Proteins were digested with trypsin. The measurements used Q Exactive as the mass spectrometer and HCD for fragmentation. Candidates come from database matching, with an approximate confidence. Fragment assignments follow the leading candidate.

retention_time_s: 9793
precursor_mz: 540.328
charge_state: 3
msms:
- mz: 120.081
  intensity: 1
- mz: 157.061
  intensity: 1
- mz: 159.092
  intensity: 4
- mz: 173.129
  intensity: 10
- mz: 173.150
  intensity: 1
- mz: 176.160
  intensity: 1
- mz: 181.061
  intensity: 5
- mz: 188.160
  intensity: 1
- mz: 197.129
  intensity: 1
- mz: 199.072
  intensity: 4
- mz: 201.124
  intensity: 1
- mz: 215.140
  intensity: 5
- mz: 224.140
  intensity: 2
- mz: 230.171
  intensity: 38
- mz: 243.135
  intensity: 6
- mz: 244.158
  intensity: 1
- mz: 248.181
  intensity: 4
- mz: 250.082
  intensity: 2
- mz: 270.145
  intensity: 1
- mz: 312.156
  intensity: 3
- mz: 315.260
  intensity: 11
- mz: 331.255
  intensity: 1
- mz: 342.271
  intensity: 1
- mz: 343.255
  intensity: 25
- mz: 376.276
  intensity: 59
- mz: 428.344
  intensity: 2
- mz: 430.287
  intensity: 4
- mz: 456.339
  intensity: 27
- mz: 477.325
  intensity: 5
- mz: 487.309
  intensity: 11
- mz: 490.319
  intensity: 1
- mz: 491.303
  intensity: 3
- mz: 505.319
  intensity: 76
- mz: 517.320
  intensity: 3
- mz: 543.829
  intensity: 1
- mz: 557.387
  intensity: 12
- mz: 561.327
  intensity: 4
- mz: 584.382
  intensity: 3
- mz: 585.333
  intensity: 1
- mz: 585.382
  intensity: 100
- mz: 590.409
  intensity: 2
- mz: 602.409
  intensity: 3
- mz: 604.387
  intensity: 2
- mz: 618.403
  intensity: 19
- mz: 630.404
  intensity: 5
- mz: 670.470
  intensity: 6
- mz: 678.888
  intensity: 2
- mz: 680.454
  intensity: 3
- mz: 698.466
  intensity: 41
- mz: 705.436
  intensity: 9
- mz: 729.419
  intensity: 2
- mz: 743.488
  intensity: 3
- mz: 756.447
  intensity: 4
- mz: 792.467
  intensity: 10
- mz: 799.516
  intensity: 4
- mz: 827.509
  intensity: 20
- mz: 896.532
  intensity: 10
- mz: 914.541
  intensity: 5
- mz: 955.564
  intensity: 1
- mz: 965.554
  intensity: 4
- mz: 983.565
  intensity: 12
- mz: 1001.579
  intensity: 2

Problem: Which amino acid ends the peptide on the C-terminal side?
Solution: K = lysine.

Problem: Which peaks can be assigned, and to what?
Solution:
173.129 → int SL-CO
201.124 → int SL
215.140 → int LE-CO
230.171 → cleaved tag
243.135 → int LE
244.158 → y2-H2O++
315.260 → a1
343.255 → b1
376.276 → y1
428.344 → a2
456.339 → b2
487.309 → y2-H2O
505.319 → y2
557.387 → a3
585.382 → b3
618.403 → y3
670.470 → a4
680.454 → b4-H2O
698.466 → b4
705.436 → y4
792.467 → y5
799.516 → a5
827.509 → b5
896.532 → b6-H2O
914.541 → b6
983.565 → b7-H2O
1001.579 → b7

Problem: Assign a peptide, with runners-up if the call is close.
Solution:
* [+229.1629]-ILELESSLEK[+229.1629], probability 99%

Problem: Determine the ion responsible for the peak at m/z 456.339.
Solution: For m/z 456.339, the assignment is b2: the first 2 residues (IL), charge 1+.

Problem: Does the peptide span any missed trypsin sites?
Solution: No missed sites.

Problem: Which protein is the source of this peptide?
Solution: Golgin subfamily A member 4 (GOLGA4, Q13439), residues 569 to 578.

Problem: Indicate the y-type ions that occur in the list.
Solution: y1, y2, y3, y4 and y5.